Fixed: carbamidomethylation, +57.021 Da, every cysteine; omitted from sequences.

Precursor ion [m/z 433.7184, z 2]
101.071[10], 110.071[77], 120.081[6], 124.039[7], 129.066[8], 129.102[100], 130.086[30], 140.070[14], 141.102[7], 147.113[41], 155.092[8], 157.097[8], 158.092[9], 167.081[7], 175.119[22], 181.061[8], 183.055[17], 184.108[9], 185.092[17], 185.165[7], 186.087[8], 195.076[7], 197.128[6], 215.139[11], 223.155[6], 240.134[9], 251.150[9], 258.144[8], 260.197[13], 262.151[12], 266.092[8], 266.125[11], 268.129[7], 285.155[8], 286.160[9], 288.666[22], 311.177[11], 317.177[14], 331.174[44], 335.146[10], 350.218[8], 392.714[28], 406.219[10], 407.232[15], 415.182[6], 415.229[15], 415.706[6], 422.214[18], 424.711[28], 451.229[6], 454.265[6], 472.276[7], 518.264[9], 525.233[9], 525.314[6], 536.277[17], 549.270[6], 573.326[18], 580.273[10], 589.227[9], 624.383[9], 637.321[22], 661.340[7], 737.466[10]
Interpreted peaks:
147.113 → y(1)
260.197 → y(2)
407.232 → y(3)
536.277 → y(4)
637.321 → y(5)
129.102 → y(1)-18
130.086 → y(1)-17
472.276 → y(4)-64
518.264 → y(4)-18
573.326 → y(5)-64
589.227 → b(5)-18
101.071 → a(1)
424.711 → precursor-18^2
Top hit: QTTEM[Oxidation]LK [very strong]
Mass error: +0.8 ppm | Share of listed intensity explained: 34% | Bonds covered: 5 of 6 | Organism: Homo sapiens | Order not shown by the fragments: Q1-T2

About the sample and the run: Source species: Homo sapiens. Sample details: material: right atrium biopsy; clinical group: mitral valve regurgitation; fraction: 1. Proteolysis: trypsin. Run on Q Exactive, fragmented with HCD.